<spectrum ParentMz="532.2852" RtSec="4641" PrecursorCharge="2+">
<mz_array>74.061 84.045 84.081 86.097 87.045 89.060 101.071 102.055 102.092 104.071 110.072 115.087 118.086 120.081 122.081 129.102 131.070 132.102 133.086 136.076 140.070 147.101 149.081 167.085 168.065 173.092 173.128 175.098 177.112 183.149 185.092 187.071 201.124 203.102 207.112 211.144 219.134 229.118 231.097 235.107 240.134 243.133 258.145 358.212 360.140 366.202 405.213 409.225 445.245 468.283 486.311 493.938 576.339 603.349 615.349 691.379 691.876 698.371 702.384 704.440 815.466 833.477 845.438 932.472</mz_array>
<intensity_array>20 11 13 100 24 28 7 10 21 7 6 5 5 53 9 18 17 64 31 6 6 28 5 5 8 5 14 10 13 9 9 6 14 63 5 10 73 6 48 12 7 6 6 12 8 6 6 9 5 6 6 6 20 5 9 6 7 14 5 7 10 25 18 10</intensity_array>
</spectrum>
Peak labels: 132.102 [y1 +L] | 219.134 [y2 +S] | 366.202 [y3 +F] | 576.339 [y5 +PI] | 704.440 [y6 +K] | 833.477 [y7 +E] | 231.097 [b2 +TE] | 360.140 [b3 +E] | 698.371 [b6 +KPI] | 845.438 [b7 +F] | 932.472 [b8 +S] | 201.124 [y2-H2O] | 815.466 [y7-H2O] | 74.061 [a1] | 203.102 [a2] | 183.149 [internal-PI-CO] | 207.112 [internal-FS-CO] | 211.144 [internal-PI] | 235.107 [internal-FS] | 240.134 [internal-EK-H2O] | 258.145 [internal-EK] | 358.212 [internal-PIF] | 445.245 [internal-PIFS] | 468.283 [internal-EKPI] | 486.311 [internal-KPIF] | 84.045 [imm E-H2O] | 84.081 [imm K-NH3] | 86.097 [imm L/I] | 102.055 [imm E] | 120.081 [imm F]
Putative peptide: TEEKPIFSL - very high, 99%
Modifications: none | Theoretical neutral mass: 1062.5597 Da | Bonds covered: 6 of 8 | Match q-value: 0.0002 | Source protein: ATP synthase F(1) complex subunit gamma, mitochondrial (ATP5F1C, P36542) | Location: 198-206

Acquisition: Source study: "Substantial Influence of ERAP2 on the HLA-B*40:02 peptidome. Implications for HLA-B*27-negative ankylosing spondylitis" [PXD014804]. Organism(s): Homo sapiens. Recorded for this sample: strain: HMy2.C1R transfected with HLA-B*40:02; material: B lymphoblastoid cells; extract: HLA class I-bound peptides (W6/32 immunoaffinity, acid elution). Note that the peptides were measured with no protease digestion. Instrument used: Q Exactive. Fragmentation used: HCD.